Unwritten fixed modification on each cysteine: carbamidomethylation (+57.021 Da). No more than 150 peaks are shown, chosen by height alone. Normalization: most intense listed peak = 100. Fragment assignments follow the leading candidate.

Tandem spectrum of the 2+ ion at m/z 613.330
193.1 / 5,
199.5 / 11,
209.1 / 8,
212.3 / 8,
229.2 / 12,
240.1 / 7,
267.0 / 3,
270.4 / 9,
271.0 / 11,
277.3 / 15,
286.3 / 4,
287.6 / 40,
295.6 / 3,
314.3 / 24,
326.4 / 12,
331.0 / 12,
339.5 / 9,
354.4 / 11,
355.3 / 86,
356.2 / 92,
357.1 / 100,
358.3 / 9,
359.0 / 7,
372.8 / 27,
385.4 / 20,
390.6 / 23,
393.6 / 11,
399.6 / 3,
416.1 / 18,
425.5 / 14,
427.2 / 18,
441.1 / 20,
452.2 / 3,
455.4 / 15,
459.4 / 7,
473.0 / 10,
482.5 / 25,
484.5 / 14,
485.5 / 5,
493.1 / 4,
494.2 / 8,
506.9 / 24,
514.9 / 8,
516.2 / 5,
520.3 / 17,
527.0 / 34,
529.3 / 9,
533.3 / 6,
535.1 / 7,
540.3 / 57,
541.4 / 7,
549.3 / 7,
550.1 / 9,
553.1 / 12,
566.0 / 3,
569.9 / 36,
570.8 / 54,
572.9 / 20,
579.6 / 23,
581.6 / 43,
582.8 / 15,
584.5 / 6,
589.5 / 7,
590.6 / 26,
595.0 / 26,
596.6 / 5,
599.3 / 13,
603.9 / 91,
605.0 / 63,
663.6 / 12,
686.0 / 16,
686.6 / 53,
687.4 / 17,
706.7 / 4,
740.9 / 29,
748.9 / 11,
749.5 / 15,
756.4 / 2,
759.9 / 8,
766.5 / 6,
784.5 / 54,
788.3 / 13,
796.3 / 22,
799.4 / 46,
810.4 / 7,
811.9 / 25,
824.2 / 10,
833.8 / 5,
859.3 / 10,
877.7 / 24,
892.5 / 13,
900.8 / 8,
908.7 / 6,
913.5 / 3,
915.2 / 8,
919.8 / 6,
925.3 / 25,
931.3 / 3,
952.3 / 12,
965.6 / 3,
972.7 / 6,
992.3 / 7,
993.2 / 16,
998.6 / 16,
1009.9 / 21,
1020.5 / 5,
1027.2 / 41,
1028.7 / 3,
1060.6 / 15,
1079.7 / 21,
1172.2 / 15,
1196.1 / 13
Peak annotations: y4 (452.2), y5 +F (599.3), y6 +S (686.6), y7 +I (799.4), y9 +DL (1027.2), b3 +VVD (314.3), b4 +L (427.2), b5 +I (540.3), b9 (992.3), b10 +S (1079.7), b7-H2O (756.4), a3 (286.3), parent-H2O++ (603.9), b5 isotope (541.4)
Peptide matches:
1) VVDLISFM[Oxidation]ASK: 98%
Mods: oxidation on M8; Formula: C55H92N12O17S; Intensity explained: 19%; Bonds covered: 8 of 10; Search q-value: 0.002; Protein match: Glyceraldehyde-3-phosphate dehydrogenase (M408DRAFT_18364, A0A0C3AAA3); Location: 331-341; Residues whose order the peaks leave open: M8-A9

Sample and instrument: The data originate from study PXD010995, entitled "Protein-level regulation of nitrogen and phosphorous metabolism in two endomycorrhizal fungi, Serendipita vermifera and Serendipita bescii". Sample source (organism): Serendipita vermifera MAFF 305830. Recorded for this sample: method: 2D LC-MS/MS, LTQ Orbitrap. Cleavage enzyme: trypsin. Fragment masses are of low resolution, good to about 0.5 m/z.